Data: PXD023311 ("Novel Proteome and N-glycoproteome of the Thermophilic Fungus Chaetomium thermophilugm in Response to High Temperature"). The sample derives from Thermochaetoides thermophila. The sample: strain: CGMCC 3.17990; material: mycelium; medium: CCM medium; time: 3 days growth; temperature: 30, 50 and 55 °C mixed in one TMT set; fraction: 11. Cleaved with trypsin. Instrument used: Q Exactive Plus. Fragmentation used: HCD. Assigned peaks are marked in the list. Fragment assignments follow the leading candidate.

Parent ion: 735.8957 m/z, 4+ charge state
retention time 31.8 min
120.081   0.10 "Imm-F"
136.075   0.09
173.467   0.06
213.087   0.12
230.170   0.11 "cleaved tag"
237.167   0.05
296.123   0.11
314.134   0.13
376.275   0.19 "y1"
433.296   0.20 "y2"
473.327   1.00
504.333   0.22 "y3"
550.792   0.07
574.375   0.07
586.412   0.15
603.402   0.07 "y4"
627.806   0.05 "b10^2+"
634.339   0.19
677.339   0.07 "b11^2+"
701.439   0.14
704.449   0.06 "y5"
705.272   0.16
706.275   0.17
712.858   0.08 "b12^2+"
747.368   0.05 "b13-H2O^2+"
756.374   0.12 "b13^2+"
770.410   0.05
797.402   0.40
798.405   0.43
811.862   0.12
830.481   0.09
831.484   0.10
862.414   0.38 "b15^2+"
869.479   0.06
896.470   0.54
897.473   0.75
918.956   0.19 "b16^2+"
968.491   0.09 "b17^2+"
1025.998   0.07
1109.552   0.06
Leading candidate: [+229.1629]-NDGNPATHAFVASPDIVVAMTVAGK[+229.1629] (prob. 0.99)
Elemental formula: C124[13C]8H212N32[15N]2O39S; Precursor error: -1.5 ppm; Intensity explained: 28%; Cleavages seen: 12 of 24; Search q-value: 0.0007; Protein: Aconitate hydratase, mitochondrial (CTHT_0048840, G0SB45)